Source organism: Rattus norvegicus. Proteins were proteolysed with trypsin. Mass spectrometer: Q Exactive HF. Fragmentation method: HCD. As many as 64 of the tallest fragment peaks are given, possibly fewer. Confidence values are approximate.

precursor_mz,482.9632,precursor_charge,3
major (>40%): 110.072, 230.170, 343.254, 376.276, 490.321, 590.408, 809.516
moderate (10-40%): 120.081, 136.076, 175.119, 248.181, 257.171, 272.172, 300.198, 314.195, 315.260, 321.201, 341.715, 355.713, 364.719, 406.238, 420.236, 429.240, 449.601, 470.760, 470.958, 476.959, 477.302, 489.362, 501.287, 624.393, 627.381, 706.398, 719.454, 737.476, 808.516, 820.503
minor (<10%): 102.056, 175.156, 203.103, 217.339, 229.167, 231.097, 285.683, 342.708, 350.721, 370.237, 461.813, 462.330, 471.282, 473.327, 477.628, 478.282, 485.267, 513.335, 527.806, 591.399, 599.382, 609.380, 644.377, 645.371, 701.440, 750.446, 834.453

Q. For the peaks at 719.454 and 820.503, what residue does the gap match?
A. Gap: 101.049 | Match: threonine (T) | Residue mass: 101.048

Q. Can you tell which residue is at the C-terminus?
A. Lysine, K.

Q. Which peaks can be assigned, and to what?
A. {"376.276": "y1", "489.362": "y2", "590.408": "y3", "719.454": "y4", "820.503": "y5", "343.254": "b1", "490.321": "b2", "627.381": "b3", "314.195": "b3 2+", "364.719": "b4 2+", "429.240": "b5 2+", "701.440": "y4-H2O", "355.713": "b4-H2O 2+", "420.236": "b5-H2O 2+", "470.760": "b6-H2O 2+", "315.260": "a1", "462.330": "a2", "599.382": "a3", "476.959": "p-H2O 3+", "203.103": "internal-TE-CO", "231.097": "internal-TE", "102.056": "imm E", "110.072": "imm H", "120.081": "imm F", "230.170": "tag ion"}

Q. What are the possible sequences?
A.
1. (tmt)-LFHTETLK(tmt) (0.99)

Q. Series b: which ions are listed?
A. b1, b2, b3, b4 and b5.

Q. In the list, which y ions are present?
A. y1, y2, y3, y4 and y5.